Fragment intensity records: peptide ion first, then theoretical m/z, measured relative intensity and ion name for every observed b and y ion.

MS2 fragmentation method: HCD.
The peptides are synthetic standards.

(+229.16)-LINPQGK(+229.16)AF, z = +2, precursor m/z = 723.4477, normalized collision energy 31
-----
- 343.254(559) = b1
- 438.761(50) = y6(2+)
- 456.338(440) = b2
- 570.381(609) = b3
- 594.381(50) = y3
- 605.390(300) = b7(2+)
- 640.908(559) = b8(2+)
- 651.403(210) = y4
- 779.461(50) = y5
- 795.493(90) = b5
- 852.514(50) = b6
- 876.514(999) = y6
- 990.557(609) = y7
- 1103.641(410) = y8
-----

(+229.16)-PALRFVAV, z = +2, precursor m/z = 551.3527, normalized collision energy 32
-----
- 118.086(150) = y1
- 189.123(430) = y2
- 288.192(90) = y3
- 334.226(579) = b4(2+)
- 398.260(180) = b2
- 407.760(190) = b5(2+)
- 457.295(539) = b6(2+)
- 492.813(999) = b7(2+)
- 511.344(270) = b3
- 704.445(100) = y6
- 775.482(100) = y7
- 913.582(100) = b6
-----

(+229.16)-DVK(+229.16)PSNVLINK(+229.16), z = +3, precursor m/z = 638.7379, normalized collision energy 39
-----
- 345.197(330) = b1
- 376.276(290) = y1
- 401.265(350) = b3(2+)
- 444.266(160) = b2
- 449.792(30) = b4(2+)
- 490.319(719) = y2
- 493.308(110) = b5(2+)
- 550.329(999) = b6(2+)
- 599.863(849) = b7(2+)
- 603.403(639) = y3
- 656.405(759) = b8(2+)
- 712.948(160) = b9(2+)
- 716.487(470) = y4
- 735.974(110) = y9(2+)
- 769.969(90) = b10(2+)
- 785.508(190) = y10(2+)
- 801.523(130) = b3
- 815.555(100) = y5
- 929.598(50) = y6
- 1016.630(50) = y7
- 1099.651(70) = b6
- 1113.683(300) = y8
- 1198.720(40) = b7
- 1311.804(50) = b8
- 1424.888(20) = b9
-----

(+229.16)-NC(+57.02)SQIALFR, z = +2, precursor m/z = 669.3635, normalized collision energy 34
-----
- 175.119(879) = y1
- 322.187(210) = y2
- 344.213(320) = b1
- 435.271(80) = y3
- 504.244(160) = b2
- 506.309(150) = y4
- 591.276(150) = b3
- 619.393(130) = y5
- 719.334(739) = b4
- 747.451(110) = y6
- 832.418(500) = b5
- 834.483(220) = y7
- 903.456(999) = b6
- 994.514(330) = y8
- 1016.540(539) = b7
- 1163.608(300) = b8
-----

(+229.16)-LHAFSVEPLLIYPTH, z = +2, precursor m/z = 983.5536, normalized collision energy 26
-----
- 156.077(270) = y1
- 257.124(50) = y2
- 343.254(70) = b1
- 354.177(999) = y3
- 480.313(50) = b2
- 507.285(40) = b7(2+)
- 517.241(430) = y4
- 551.350(90) = b3
- 555.811(70) = b8(2+)
- 612.353(270) = b9(2+)
- 630.325(70) = y5
- 668.895(420) = b10(2+)
- 698.419(70) = b4
- 725.437(190) = b11(2+)
- 743.409(30) = y6
- 785.451(30) = b5
- 806.969(60) = b12(2+)
- 812.430(20) = y14(2+)
- 884.519(70) = b6
- 906.019(40) = b14(2+)
- 953.545(70) = y8
- 1013.562(350) = b7
- 1082.588(20) = y9
- 1110.615(10) = b8
- 1181.656(10) = y10
- 1223.699(70) = b9
- 1268.688(30) = y11
- 1336.783(150) = b10
- 1415.757(20) = y12
- 1449.867(280) = b11
- 1486.794(20) = y13
- 1612.930(280) = b12
- 1623.853(20) = y14
-----

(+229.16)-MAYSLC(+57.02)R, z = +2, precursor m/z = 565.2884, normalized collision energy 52
-----
- 175.119(779) = y1
- 335.150(130) = y2
- 361.211(829) = b1
- 385.187(10) = y6(2+)
- 432.248(999) = b2
- 448.234(50) = y3
- 535.266(40) = y4
- 595.311(380) = b3
- 682.343(150) = b4
- 698.329(20) = y5
- 769.366(20) = y6
-----

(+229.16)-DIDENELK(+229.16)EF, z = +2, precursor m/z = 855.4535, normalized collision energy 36
-----
- 166.086(80) = y1
- 345.197(999) = b1
- 458.281(280) = b2
- 573.308(989) = b3
- 652.387(410) = y3
- 702.351(340) = b4
- 708.393(360) = b8(2+)
- 765.471(310) = y4
- 772.914(310) = b9(2+)
- 816.394(260) = b5
- 894.513(160) = y5
- 945.436(529) = b6
- 1008.556(110) = y6
- 1058.520(260) = b7
- 1137.599(150) = y7
- 1252.626(110) = y8
-----

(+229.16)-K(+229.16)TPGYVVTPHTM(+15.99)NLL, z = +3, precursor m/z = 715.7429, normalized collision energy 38
-----
- 132.102(20) = y1
- 245.186(20) = y2
- 294.218(70) = b1(2+)
- 344.742(150) = b2(2+)
- 421.779(130) = b4(2+)
- 503.310(569) = b5(2+)
- 552.845(859) = b6(2+)
- 587.428(110) = b1
- 602.379(789) = b7(2+)
- 652.903(999) = b8(2+)
- 688.476(60) = b2
- 701.429(40) = b9(2+)
- 769.958(40) = b10(2+)
- 820.482(20) = b11(2+)
- 841.424(10) = y7
- 842.550(20) = b4
- 1005.613(50) = b5
- 1104.682(60) = b6
- 1203.750(40) = b7
- 1304.798(30) = b8
-----

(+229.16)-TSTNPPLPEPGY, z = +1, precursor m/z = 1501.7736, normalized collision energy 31
-----
- 239.103(10) = y2
- 331.218(50) = b1
- 336.155(260) = y3
- 418.250(60) = b2
- 519.298(140) = b3
- 562.251(120) = y5
- 633.341(909) = b4
- 675.335(20) = y6
- 730.393(330) = b5
- 772.388(40) = y7
- 827.446(70) = b6
- 869.440(999) = y8
- 940.530(549) = b7
- 983.483(20) = y9
- 1166.625(190) = b9
- 1320.700(10) = b11
-----

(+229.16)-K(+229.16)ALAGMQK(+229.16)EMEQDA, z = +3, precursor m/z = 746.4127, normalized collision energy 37
-----
- 205.082(146) = y2
- 294.218(382) = b1(2+)
- 329.736(651) = b2(2+)
- 333.140(45) = y3
- 386.278(999) = b3(2+)
- 421.797(539) = b4(2+)
- 450.308(741) = b5(2+)
- 515.828(213) = b6(2+)
- 579.857(303) = b7(2+)
- 587.428(438) = b1
- 658.465(236) = b2
- 758.486(180) = b8(2+)
- 771.549(258) = b3
- 823.007(404) = b9(2+)
- 842.586(191) = b4
- 888.528(135) = b10(2+)
- 899.608(247) = b5
- 953.049(258) = b11(2+)
- 1030.648(123) = b6
- 1079.524(135) = y7
- 1158.707(135) = b7
- 1207.583(79) = y8
- 1395.645(67) = y10
- 1466.682(67) = y11
-----

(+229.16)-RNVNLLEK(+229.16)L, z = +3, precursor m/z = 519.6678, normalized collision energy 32
-----
- 250.661(200) = b2(2+)
- 357.216(300) = b4(2+)
- 413.758(500) = b5(2+)
- 470.301(599) = b6(2+)
- 489.360(599) = y2
- 534.822(599) = b7(2+)
- 618.402(999) = y3
- 713.426(100) = b4
- 731.486(400) = y4
-----

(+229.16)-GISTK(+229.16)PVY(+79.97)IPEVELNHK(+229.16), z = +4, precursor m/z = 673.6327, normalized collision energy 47
-----
- 257.171(230) = y2(2+)
- 287.192(120) = b1
- 314.192(40) = y3(2+)
- 370.734(20) = y4(2+)
- 376.276(739) = y1
- 400.276(120) = b2
- 435.256(10) = y5(2+)
- 473.310(999) = b5(2+)
- 487.308(70) = b3
- 513.335(310) = y2
- 521.837(60) = b6(2+)
- 571.371(619) = b7(2+)
- 588.355(70) = b4
- 627.378(200) = y3
- 692.886(579) = b8(2+)
- 740.462(70) = y4
- 749.428(190) = b9(2+)
- 862.475(50) = b11(2+)
- 869.504(40) = y5
- 945.613(40) = b5
- 968.573(20) = y6
- 1194.668(30) = y8
-----

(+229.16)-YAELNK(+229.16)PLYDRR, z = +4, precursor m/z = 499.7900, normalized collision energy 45
-----
- 166.114(390) = y2(2+)
- 175.119(899) = y1
- 305.159(20) = y4(2+)
- 331.220(190) = y2
- 361.701(10) = y5(2+)
- 393.234(509) = b1
- 410.227(60) = y6(2+)
- 446.247(20) = y3
- 464.271(659) = b2
- 589.353(70) = b6(2+)
- 593.313(999) = b3
- 609.310(20) = y4
- 637.879(20) = b7(2+)
- 694.421(10) = b8(2+)
- 706.397(230) = b4
- 722.394(10) = y5
- 819.447(50) = y6
- 820.440(150) = b5
- 833.466(10) = b10(2+)
-----